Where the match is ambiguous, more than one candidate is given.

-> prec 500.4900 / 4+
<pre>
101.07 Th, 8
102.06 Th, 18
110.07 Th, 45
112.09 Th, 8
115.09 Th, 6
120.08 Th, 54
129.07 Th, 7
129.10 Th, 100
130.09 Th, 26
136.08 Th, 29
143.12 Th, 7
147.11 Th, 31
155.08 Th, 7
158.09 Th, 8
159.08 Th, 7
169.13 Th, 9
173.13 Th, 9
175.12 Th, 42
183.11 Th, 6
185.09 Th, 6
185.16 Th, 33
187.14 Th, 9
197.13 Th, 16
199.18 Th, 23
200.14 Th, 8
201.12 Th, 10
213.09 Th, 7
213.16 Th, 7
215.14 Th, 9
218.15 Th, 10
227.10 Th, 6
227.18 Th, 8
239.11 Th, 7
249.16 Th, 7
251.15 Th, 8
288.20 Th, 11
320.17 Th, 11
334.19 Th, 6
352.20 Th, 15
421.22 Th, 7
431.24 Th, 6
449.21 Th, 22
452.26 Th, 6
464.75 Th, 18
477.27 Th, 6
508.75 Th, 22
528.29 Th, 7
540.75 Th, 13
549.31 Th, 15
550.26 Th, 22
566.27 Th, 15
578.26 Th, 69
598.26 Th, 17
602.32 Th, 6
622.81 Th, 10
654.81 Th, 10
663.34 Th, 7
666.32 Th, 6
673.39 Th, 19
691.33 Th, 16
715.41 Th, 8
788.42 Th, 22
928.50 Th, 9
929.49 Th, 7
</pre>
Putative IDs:
- RYEEILDAREEEM[Oxidation]TAK 0.99
Modified residues: oxidation on M13
Elemental formula: C83H135N23O32S
Calculated mass: 1997.9364 Da
Precursor mass error: -2.8 ppm
Source protein: Golgin subfamily A member 4 (GOLGA4, Q13439)
Position in protein: 2058-2073
Fragment assignments:
imm. E	102.06
imm. R-NH3	112.09
y1-H2O	129.10
y1-NH3	130.09
imm. Y	136.08
y1	147.11
y2-H2O	200.14
y2-NH3	201.12
y2	218.15
b2	320.17
a3	421.22
b3	449.21
y9-CH4SO 2+	508.75
y9 2+	540.75
a4	550.26
y10-CH4SO 2+	566.27
b4	578.26
y10 2+	598.26
y11-CH4SO 2+	622.81
y11 2+	654.81
a5	663.34
b5	691.33

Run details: Sample source (organism): Homo sapiens. Sample details: material: primary fibroblasts; treatment: untreated control; extract: cytoplasmic fraction; method: LC-MS/MS data-dependent, Q Exactive, label-free. Enzymatic digestion was performed using trypsin. Fragmentation: HCD.